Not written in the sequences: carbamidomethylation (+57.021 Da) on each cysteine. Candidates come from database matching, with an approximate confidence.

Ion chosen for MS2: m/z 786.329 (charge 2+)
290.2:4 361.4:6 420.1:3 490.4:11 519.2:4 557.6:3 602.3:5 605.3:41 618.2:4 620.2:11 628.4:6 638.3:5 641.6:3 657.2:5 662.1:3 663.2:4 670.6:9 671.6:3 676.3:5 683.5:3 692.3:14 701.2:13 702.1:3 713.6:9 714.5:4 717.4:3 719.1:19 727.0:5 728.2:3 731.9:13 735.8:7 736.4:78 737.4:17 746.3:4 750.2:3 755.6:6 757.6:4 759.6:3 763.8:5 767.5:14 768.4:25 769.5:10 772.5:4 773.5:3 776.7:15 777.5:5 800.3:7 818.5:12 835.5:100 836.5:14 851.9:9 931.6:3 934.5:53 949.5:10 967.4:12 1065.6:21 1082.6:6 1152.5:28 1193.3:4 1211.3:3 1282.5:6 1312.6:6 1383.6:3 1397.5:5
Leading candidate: TSACSMVVMDEADR (99%)
PTMs: only the fixed ones; Theoretical neutral mass: 1570.6426 Da; Share of listed intensity explained: 64%; Backbone bonds with an ion: 12 of 13; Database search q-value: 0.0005; Source protein: ATP-dependent rRNA helicase SPB4 (SPB4, P25808); Protein positions: 163-176; Measured neutral mass: 1570.643 Da
Peaks accounted for:
290.2  y2
361.4  y3
420.1  b4
490.4  y4
605.3  y5
620.2  b6-18
638.3  b6
692.3  y12^2
736.4  y6
737.4  b7
818.5  b8-18 or y7-17
835.5  y7
836.5  b8
934.5  y8
949.5  b9-18
967.4  b9
1065.6  y9
1082.6  b10
1152.5  y10
1282.5  b12
1312.6  y11
1383.6  y12
1397.5  b13

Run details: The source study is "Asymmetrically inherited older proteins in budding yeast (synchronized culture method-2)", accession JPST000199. The sample was obtained from Saccharomyces cerevisiae. Sample conditions: run type: fraction series; material: mother cells; time: one synchronized cell cycle from virgin G1 cells; fraction: 3. The protein sample was treated with trypsin for digestion. Source instrument: LTQ Orbitrap. Low-resolution MS/MS; allow 0.5 m/z on fragment masses.